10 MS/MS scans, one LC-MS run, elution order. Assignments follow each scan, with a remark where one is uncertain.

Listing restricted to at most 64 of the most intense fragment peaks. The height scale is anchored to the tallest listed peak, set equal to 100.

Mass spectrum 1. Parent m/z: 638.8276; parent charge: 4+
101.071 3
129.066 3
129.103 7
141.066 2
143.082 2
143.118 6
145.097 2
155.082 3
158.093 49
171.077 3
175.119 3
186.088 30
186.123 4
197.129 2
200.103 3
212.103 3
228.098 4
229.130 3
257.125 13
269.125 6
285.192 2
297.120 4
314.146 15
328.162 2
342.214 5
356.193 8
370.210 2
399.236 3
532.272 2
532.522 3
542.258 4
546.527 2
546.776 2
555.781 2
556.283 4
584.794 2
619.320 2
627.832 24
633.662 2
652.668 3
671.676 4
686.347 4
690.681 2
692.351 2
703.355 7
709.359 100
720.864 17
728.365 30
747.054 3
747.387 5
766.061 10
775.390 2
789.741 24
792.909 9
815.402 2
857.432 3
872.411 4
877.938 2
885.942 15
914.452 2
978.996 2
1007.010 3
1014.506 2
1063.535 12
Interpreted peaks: none made
Proposed sequence: unknown

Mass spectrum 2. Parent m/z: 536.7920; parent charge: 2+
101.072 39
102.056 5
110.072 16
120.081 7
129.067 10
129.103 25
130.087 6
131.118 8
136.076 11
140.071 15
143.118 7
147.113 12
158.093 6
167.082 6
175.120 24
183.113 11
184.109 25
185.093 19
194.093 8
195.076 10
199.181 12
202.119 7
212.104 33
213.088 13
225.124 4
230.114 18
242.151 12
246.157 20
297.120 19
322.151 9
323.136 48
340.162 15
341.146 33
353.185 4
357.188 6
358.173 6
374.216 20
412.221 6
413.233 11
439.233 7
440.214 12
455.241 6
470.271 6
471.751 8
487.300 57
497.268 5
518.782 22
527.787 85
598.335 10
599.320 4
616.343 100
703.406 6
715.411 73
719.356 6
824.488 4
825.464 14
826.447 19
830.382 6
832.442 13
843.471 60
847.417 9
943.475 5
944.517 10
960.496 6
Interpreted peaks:
mz,ion
175.12,y1
246.16,y2
374.22,y3
487.30,y4
616.34,y5
715.41,y6
843.47,y7
944.52,y8
230.11,b2
358.17,b3
158.09,y1-NH3
357.19,y3-NH3
470.27,y4-NH3
598.34,y5-H2O
599.32,y5-NH3
825.46,y7-H2O
826.45,y7-NH3
413.23,y7-H2O^2
212.10,b2-H2O
213.09,b2-NH3
340.16,b3-H2O
341.15,b3-NH3
439.23,b4-H2O
440.21,b4-NH3
101.07,a1
202.12,a2
527.79,prec-H2O^2
242.15,int LQ
102.06,E immonium
Proposed sequence: QTQVELQAR (99%)
Elemental formula: C44H77N15O16 | Precursor error: +2.0 ppm | From protein: Switch-associated protein 70 (SWAP70, Q9UH65) | Position in protein: 378-386 | Organism: Homo sapiens | Order not shown by the fragments: none

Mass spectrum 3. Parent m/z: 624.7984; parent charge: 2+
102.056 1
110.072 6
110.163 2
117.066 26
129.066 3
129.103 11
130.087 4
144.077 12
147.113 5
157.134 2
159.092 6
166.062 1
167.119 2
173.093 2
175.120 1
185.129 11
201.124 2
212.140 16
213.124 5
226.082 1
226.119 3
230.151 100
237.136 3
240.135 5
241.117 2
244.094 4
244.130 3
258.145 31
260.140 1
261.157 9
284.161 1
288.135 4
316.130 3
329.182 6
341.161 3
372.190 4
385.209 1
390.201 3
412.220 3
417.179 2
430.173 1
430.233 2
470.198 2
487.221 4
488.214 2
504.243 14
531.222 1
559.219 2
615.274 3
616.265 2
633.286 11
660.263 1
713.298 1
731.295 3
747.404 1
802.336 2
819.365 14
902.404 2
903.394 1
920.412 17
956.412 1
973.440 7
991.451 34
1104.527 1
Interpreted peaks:
mz,ion
147.11,y1
261.16,y2
390.20,y3
504.24,y4
633.29,y5
819.37,y6
920.41,y7
991.45,y8
1104.53,y9
258.15,b2
329.18,b3
430.23,b4
129.10,y1-H2O
130.09,y1-NH3
244.13,y2-NH3
372.19,y3-H2O
487.22,y4-NH3
615.27,y5-H2O
616.27,y5-NH3
802.34,y6-NH3
902.40,y7-H2O
903.39,y7-NH3
973.44,y8-H2O
240.14,b2-H2O
412.22,b4-H2O
117.07,a1
230.15,a2
157.13,int LA-CO
173.09,int AT
185.13,int LA
226.08,int EN-H2O
244.09,int EN
260.14,int TW-CO
288.14,int TW
316.13,int WE
417.18,int TWE
430.17,int WEN
488.21,int ATWE
531.22,int TWEN
559.22,int WENE
102.06,E immonium
159.09,W immonium
Proposed sequence: [+57.0215]-SLATWENENK (85%)
Elemental formula: C53H81N15O20 | Precursor error: +3.2 ppm | From protein: Cellular retinoic acid-binding protein 1 (CRABP1, P29762) | Position in protein: 84-93 | Organism: Homo sapiens | Order not shown by the fragments: none

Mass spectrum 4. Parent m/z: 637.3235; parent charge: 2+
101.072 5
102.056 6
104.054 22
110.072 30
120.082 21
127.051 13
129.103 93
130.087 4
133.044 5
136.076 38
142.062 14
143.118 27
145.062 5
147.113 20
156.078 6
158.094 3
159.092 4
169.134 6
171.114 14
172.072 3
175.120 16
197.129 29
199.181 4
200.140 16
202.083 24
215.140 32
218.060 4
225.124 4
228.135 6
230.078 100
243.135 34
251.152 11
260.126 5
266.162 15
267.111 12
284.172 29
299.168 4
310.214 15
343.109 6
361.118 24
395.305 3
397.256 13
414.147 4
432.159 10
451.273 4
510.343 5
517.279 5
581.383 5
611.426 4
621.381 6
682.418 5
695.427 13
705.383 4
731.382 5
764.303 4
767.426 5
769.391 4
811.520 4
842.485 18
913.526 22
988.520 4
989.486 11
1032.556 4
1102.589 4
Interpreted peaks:
mz,ion
147.11,y1
284.17,y2
397.26,y3
510.34,y4
581.38,y5
695.43,y6
842.49,y7
913.53,y8
230.08,b2
361.12,b3
432.16,b4
764.30,b7
129.10,y1-H2O
130.09,y1-NH3
266.16,y2-H2O
343.11,b3-H2O
414.15,b4-H2O
145.06,a1
202.08,a2
251.15,int IH
104.05,M immonium
110.07,H immonium
120.08,F immonium
Proposed sequence: [+57.0215]-DGMAFNALIHK (65%)

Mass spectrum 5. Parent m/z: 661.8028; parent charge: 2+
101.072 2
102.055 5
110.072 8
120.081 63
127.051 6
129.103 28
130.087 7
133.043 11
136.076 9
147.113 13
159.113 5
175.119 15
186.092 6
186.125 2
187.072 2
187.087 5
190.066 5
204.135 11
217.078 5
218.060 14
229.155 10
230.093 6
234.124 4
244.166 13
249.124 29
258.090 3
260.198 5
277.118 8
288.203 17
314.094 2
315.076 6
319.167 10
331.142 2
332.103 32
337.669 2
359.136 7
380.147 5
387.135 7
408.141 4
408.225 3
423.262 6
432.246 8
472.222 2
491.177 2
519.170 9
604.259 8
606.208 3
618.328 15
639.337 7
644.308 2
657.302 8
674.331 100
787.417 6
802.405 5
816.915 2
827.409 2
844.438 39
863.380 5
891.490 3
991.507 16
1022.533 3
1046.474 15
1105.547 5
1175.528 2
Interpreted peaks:
mz,ion
175.12,y1
288.20,y2
674.33,y5
337.67,y5^2
787.42,y6
844.44,y7
991.51,y8
1105.55,y9
218.06,b2
332.10,b3
657.30,y5-NH3
827.41,y7-NH3
314.09,b3-H2O
315.08,b3-NH3
519.17,b5-NH3
133.04,a1
190.07,a2
258.09,int PC[+57.0215]
387.14,int PC[+57.0215]E
102.06,E immonium
120.08,F immonium
Proposed sequence: C[+57.0215]GNFGIPC[+57.0215]ELR (99%)
Elemental formula: C55H87N17O17S2 | Precursor error: +0.2 ppm | From protein: Bifunctional phosphoribosylaminoimidazole carboxylase/phosphoribosylaminoimidazole succinocarboxamide synthetase (PAICS, P22234) | Position in protein: 288-298 | Organism: Homo sapiens | Order not shown by the fragments: C1-G2, P7-E9

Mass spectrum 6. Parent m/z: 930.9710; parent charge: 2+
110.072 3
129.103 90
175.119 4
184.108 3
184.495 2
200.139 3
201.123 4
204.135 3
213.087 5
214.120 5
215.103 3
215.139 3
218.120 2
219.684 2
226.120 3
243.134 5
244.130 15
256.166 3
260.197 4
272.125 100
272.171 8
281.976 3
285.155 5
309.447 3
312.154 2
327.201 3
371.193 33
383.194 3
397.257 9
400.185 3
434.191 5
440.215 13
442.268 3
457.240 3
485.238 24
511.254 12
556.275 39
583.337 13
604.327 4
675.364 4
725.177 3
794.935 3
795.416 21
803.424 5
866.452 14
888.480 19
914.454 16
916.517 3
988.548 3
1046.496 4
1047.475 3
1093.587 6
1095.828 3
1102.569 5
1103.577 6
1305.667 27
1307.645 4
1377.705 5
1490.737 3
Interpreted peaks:
mz,ion
260.20,y2
397.26,y3
583.34,y4
795.42,y6
866.45,y7
1093.59,y9
1305.67,y11
1490.74,y13
272.13,b2
371.19,b3
485.24,b4
556.28,b5
129.10,a1
244.13,a2
457.24,a4
213.09,int PD
214.12,int VN
215.10,int DV
285.16,int VNA
312.15,int PDV
383.19,int APDV
400.19,int DVNA
440.22,int PDVQ
511.25,int PDVQA
110.07,H immonium
Proposed sequence: [+57.0215]-VDVNAPDVQAPDWHLK (75%)

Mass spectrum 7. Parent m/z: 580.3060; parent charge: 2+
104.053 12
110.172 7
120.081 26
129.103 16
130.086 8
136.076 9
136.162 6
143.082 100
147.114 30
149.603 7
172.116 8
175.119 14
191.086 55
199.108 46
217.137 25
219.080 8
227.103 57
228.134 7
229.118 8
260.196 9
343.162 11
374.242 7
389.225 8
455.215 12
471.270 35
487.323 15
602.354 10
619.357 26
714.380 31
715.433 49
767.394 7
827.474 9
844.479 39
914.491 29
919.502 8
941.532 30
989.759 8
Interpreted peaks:
mz,ion
147.11,y1
260.20,y2
374.24,y3
487.32,y4
602.35,y5
715.43,y6
844.48,y7
941.53,y8
471.27,y8^2
219.08,b2
129.10,y1-H2O
130.09,y1-NH3
191.09,a2
343.16,int DLN
455.22,int PEID
104.05,M immonium
Proposed sequence: SMPEIDLNLK (99%)
Elemental formula: C50H86N12O17S | Precursor error: +1.7 ppm | From protein: Neuroblast differentiation-associated protein AHNAK (AHNAK, Q09666) | Position in protein: 3294-3303 | Organism: Homo sapiens | Order not shown by the fragments: S1-M2

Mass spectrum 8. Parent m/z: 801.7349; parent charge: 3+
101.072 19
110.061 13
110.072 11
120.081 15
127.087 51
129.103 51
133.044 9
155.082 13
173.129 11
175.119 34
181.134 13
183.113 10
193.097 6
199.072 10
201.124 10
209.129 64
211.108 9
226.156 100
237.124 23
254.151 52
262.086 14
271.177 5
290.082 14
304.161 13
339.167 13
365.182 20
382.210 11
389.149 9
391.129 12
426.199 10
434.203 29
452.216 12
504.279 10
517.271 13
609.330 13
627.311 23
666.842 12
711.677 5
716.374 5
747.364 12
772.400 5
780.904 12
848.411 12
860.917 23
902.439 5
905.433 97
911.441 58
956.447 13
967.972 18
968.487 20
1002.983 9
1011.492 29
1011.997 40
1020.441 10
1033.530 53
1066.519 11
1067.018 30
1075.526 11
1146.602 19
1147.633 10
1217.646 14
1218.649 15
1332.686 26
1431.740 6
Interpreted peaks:
mz,ion
175.12,y1
304.16,y2
209.13,y3^2
504.28,y4
747.36,y6
848.41,y7
905.43,y8
1033.53,y9
517.27,y9^2
1146.60,y10
1217.65,y11
609.33,y11^2
1332.69,y12
666.84,y12^2
1431.74,y13
716.37,y13^2
780.90,y14^2
860.92,y15^2
911.44,y16^2
967.97,y17^2
1011.49,y18^2
1075.53,y19^2
155.08,b1
254.15,b2
382.21,b3
902.44,y16-H2O^2
1002.98,y18-NH3^2
1066.52,y19-H2O^2
1067.02,y19-NH3^2
237.12,b2-NH3
365.18,b3-NH3
452.22,b4-NH3
127.09,a1
226.16,a2
173.13,int SL-CO
183.11,int SL-H2O
201.12,int SL
262.09,int TC[+57.0215]
290.08,int C[+57.0215]E
389.15,int C[+57.0215]EV
391.13,int TC[+57.0215]E
101.07,Q immonium
133.04,C(cam) immonium
1012.00,y18^2+i
1218.65,y11+i
Proposed sequence: [+26.0157]-QVQSLTC[+57.0215]EVDALKGTNESLER (80%)

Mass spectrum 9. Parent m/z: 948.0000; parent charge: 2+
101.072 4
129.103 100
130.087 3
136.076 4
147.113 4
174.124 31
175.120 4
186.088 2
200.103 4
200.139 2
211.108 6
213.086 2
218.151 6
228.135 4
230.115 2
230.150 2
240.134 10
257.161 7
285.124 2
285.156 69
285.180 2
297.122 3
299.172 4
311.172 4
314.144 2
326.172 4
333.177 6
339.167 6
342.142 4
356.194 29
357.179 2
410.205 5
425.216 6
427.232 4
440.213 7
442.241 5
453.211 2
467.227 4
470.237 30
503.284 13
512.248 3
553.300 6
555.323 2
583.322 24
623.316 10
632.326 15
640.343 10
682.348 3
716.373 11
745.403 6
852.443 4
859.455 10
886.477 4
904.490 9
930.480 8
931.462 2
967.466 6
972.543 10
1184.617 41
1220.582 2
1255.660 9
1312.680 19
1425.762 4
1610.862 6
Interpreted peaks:
mz,ion
147.11,y1
218.15,y2
333.18,y3
503.28,y5
632.33,y6
859.46,y8
972.54,y9
1184.62,y11
1255.66,y12
1312.68,y13
1425.76,y14
285.16,b2
356.19,b3
470.24,b4
583.32,b5
640.34,b6
130.09,y1-NH3
200.14,y2-H2O
339.17,b3-NH3
453.21,b4-NH3
623.32,b6-NH3
129.10,a1
257.16,a2
442.24,a4
555.32,a5
186.09,int AN
200.10,int QA
213.09,int PD
228.14,int NL
299.17,int ANL
314.14,int QAN
326.17,int PDI
357.18,int NIE
427.23,int QANL
440.21,int PDIN
553.30,int PDINI
101.07,Q immonium
Proposed sequence: [+57.0215]-VQANLGAPDINIEGLDAK (70%)

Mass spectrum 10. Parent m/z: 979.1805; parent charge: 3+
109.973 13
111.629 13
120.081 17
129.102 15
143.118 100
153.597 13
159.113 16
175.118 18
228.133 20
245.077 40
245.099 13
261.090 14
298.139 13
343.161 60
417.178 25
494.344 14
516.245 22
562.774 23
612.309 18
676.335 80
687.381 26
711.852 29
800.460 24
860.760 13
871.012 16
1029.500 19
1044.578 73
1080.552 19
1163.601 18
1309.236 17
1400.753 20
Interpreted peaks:
mz,ion
175.12,y1
687.38,y6
800.46,y7
1044.58,y9
1400.75,y12
228.13,b2
343.16,b3
562.77,b10^2
612.31,b11^2
676.34,b12^2
711.85,b13^2
143.12,a1
298.14,int PAE
120.08,F immonium
Proposed sequence: [+57.0215]-LGDPAEYAHLVQAIIENPFLNGEVIR (40%)

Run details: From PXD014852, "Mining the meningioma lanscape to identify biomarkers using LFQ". Sampled organism(s): Homo sapiens. Snap-frozen tissue washed in PBS, lysed in 8 M urea with sonication, trypsin digested, C18 cleanup; 1 µg peptides on nano-LC Q Exactive, 240 min gradient, label-free DDA. Conditions of this sample: material: brain tumor tissue; clinical group: meningioma. Peptides were generated by digestion with trypsin. The spectra come from Q Exactive, and fragmentation was by HCD.